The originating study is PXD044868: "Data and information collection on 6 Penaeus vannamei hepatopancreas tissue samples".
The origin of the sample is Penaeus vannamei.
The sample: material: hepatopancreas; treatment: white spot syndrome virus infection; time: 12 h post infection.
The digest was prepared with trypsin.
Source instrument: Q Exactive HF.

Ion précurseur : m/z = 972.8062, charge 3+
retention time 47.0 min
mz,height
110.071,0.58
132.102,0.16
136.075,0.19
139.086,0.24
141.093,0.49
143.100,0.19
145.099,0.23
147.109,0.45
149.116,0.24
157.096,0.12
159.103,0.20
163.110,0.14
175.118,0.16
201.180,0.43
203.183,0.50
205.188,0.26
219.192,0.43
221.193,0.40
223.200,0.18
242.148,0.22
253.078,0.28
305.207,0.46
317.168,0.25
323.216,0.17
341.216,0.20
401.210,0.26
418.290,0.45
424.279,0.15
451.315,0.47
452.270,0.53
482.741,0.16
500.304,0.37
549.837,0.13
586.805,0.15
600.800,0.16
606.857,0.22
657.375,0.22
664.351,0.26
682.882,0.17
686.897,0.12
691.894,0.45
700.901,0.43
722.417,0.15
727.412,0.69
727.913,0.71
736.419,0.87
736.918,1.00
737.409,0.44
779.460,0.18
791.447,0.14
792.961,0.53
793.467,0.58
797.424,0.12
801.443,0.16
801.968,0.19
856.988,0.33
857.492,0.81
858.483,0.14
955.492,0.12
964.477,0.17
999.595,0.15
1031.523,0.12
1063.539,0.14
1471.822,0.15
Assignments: 110.07 is immonium H, 136.08 is immonium Y, 401.21 is b4^2+, 424.28 is a1, 451.32 is y1, 452.27 is b1, 482.74 is b5^2+, 600.80 is b7^2+, 664.35 is b3, 797.42 is y3, 964.48 is b5, 1031.52 is y5, 1063.54 is b6
Match: [iTRAQ8plex]-FPDHYVHLGGDEVDFSC[Carbamidomethyl]WK[iTRAQ8plex]
Match probability: 90%
Next best: n/a
Explained intensity: 17%
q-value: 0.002
Taxon: Penaeus vannamei